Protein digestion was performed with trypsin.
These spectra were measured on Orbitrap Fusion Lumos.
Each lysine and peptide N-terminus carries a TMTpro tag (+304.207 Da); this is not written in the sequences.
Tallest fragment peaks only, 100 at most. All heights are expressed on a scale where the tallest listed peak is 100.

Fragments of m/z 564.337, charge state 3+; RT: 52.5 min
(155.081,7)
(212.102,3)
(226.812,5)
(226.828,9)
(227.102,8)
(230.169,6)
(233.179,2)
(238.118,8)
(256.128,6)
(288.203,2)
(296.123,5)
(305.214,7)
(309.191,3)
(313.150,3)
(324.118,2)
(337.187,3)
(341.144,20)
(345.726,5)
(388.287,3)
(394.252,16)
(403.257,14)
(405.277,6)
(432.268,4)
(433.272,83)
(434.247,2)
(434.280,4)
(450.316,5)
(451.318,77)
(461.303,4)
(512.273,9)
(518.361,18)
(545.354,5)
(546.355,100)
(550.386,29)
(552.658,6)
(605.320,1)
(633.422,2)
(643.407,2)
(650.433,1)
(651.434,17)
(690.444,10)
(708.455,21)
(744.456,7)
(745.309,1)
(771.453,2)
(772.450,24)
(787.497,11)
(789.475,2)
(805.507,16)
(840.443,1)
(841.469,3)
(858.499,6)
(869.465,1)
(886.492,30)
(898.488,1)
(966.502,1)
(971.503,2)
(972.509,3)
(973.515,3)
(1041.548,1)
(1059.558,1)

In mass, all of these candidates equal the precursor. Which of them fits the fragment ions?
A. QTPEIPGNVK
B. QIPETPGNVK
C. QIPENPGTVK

Candidate C. A count of matched b and y ions gives 3 for A, 6 for B and 11 for C.

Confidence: high, 99%
Peak labels:
ion	m/z
internal-PG	155.081
internal-NP	212.102
internal-PE	227.102
internal-PGT-H2O	238.118
internal-PGT	256.128
whole tag	305.214
internal-PEN	341.144
y4-H2O^2	345.726
y5-H2O^2	394.252
y5^2	403.257
a1	405.277
b1	433.272
y1	451.318
a2	518.361
b2	546.355
y2	550.386
y3-H2O	633.422
b3	643.407
y3	651.434
y4-H2O	690.444
y4	708.455
a4	744.456
b4	772.450
y5-H2O	787.497
y5	805.507
a5	858.499
b5-NH3	869.465
b5	886.492